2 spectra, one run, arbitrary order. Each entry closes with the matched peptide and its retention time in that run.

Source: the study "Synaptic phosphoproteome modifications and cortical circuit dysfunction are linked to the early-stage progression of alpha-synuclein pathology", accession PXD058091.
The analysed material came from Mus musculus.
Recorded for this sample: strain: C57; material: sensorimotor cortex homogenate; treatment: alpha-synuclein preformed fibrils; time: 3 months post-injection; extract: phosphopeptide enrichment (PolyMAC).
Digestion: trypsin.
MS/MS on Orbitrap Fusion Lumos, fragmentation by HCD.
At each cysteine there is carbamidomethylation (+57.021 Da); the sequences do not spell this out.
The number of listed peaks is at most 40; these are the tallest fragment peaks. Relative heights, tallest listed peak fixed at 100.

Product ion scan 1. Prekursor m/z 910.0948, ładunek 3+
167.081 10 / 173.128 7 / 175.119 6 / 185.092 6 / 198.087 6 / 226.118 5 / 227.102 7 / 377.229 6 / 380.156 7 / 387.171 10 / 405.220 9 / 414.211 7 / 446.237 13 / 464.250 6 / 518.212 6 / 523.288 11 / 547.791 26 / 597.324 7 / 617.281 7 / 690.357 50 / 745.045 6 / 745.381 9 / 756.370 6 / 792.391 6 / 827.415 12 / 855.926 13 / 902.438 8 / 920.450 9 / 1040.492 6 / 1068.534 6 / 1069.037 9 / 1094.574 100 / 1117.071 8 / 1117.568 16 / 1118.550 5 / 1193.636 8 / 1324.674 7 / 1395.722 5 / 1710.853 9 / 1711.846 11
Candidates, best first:
1) EAQS(+79.97)PPSLQPSMAMVPGLHPFPSSR (99%)
Peak labels: y1 at 175.119; y4 at 446.237; y6 at 690.357; y7 at 827.415; y7²⁺ at 414.211; y10 at 1094.574; y10²⁺ at 547.791; y11 at 1193.636; y11²⁺ at 597.324; y12 at 1324.674; y13 at 1395.722; y16 at 1710.853; y16²⁺ at 855.926; y20²⁺ at 1068.534; y21²⁺ at 1117.071; b8-H3PO4 at 792.391; b9-H3PO4 at 920.450; internal PS-H2O at 167.081; internal PS at 185.092; internal QP at 226.118; internal PSMA at 387.171; internal PSMAM at 518.212; internal PPSLQ at 523.288; internal PSMAMV at 617.281; y20²⁺ 13C at 1069.037; y21²⁺ 13C at 1117.568; y16 13C at 1711.846
Recorded at 87.9 min

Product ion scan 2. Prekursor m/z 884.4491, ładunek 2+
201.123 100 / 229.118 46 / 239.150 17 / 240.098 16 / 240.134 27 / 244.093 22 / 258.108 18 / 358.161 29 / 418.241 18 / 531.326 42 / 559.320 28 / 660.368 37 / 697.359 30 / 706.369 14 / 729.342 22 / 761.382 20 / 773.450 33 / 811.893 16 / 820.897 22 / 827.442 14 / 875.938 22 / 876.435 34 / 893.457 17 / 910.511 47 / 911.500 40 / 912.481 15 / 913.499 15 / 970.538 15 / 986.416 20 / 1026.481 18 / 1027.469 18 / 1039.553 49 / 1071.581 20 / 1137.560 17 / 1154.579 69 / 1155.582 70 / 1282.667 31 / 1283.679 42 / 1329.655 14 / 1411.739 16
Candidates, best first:
1) DLEQKDEHLELRDK (99%)
Peak labels: y3 at 418.241; y4 at 531.326; y5 at 660.368; y6 at 773.450; y7 at 910.511; y8 at 1039.553; y9 at 1154.579; y10 at 1282.667; b2 at 229.118; b3 at 358.161; b6 at 729.342; y9-NH3 at 1137.560; y11-NH3²⁺ at 697.359; y12-H2O²⁺ at 761.382; a2 at 201.123; precursor-NH3²⁺ at 875.938; internal EQ-H2O at 240.098; internal EQ at 258.108; precursor-NH3²⁺ 13C at 876.435; y9 13C at 1155.582; y10 13C at 1283.679
Recorded at 20.4 min